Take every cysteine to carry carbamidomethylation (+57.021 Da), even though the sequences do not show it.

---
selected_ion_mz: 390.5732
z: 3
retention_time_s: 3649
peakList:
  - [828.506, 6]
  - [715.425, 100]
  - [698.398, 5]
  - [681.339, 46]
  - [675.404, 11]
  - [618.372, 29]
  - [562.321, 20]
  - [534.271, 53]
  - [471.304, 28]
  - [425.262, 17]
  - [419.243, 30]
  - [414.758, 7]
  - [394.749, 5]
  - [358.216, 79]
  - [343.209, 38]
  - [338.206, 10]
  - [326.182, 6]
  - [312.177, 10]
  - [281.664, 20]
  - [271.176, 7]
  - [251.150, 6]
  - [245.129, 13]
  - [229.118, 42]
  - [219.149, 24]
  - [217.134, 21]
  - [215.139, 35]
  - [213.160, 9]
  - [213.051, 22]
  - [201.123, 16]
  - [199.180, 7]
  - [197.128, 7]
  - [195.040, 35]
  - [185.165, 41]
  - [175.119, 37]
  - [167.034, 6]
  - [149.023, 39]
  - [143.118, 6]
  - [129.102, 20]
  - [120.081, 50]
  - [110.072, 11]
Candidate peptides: {"LVEIPFKPAR": "99%"}
Formula: C56H92N14O13
Calculated monoisotopic mass: 1168.6968 Da
Error: +0.8 ppm
Backbone bonds with an ion: 7 of 9
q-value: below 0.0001
Organism: Solanum lycopersicum
Precursor neutral mass: 1168.698 Da
Ion assignments:
F immonium	120.081
y1	175.119
a2	185.165
internal-VE-CO	201.123
b2	213.160
internal-PF-CO	217.134
internal-VE	229.118
internal-PF	245.129
y3-NH3	326.182
y3	343.209
y6 2+	358.216
y7 2+	414.758
y4	471.304
y5	618.372
y6-NH3	698.398
y6	715.425
y7	828.506

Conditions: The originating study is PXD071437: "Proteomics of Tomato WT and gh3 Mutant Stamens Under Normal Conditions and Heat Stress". Organism of origin: Solanum lycopersicum. Sample details: strain: Micro-Tom; material: stamens from 10 mm floral buds. Digested with trypsin. The measurements were made on Q Exactive.